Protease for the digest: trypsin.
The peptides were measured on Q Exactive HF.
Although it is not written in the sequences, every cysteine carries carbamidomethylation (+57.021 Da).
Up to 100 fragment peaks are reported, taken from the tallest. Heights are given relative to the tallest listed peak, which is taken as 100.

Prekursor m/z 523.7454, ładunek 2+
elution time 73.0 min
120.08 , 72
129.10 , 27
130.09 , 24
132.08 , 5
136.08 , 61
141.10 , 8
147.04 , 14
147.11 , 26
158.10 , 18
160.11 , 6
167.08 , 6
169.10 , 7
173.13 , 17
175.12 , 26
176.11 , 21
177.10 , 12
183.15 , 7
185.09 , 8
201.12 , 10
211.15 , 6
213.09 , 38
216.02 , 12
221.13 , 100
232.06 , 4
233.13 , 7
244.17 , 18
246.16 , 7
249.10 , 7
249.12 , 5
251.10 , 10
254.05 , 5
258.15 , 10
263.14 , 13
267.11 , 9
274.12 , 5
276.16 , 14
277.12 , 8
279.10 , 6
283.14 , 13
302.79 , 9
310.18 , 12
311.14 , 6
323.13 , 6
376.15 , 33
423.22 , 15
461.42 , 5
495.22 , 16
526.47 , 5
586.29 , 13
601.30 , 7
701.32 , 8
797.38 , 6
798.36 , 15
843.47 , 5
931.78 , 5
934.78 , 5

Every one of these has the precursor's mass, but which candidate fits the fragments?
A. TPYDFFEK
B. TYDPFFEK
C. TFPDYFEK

Best fit: C

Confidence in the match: 99%
Explained peaks: [(120.08, "imm. F"), (129.10, "y1-H2O"), (130.09, "y1-NH3"), (136.08, "imm. Y"), (147.11, "y1"), (185.09, "int(PD-CO)"), (213.09, "int(PD)"), (221.13, "a2"), (249.12, "b2"), (251.10, "int(DY-CO)"), (258.15, "y2-H2O"), (276.16, "y2"), (277.12, "int(FE)"), (279.10, "int(DY)"), (283.14, "int(YF-CO)"), (311.14, "int(YF)"), (376.15, "int(PDY)"), (423.22, "y3"), (586.29, "y4"), (701.32, "y5"), (798.36, "y6")]